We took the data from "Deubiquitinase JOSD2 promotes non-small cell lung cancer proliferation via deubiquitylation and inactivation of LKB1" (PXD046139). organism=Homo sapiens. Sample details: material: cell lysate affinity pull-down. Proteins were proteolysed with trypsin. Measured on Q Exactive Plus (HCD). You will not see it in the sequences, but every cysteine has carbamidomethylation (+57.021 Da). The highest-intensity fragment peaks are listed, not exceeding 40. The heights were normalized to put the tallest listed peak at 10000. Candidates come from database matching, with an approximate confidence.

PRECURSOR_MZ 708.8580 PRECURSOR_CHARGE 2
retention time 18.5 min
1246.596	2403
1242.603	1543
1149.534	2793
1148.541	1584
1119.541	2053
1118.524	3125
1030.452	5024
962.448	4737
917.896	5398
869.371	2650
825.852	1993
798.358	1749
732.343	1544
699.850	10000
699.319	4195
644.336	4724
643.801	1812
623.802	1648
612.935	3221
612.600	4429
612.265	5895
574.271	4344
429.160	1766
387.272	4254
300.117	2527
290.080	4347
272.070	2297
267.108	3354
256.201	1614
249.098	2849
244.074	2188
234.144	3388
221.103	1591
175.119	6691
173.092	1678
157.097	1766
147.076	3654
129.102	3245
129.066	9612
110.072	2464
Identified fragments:
  175.119 y1 +R
  387.272 y3 +LV
  644.336 y11^2
  1030.452 b9
  1242.603 b11 +LV
  699.850 precursor-18^2
Peptide: EGRDETNLDLVR - 90%
Formula: C57H97N19O23 | Theoretical neutral mass: 1415.7005 Da | Error: +0.7 ppm | Share of listed intensity explained: 24% | Protein match: DNA repair endonuclease XPF (ERCC4, Q92889) | Taxon: Homo sapiens | Order taken from the database: G2-D9, L10-V11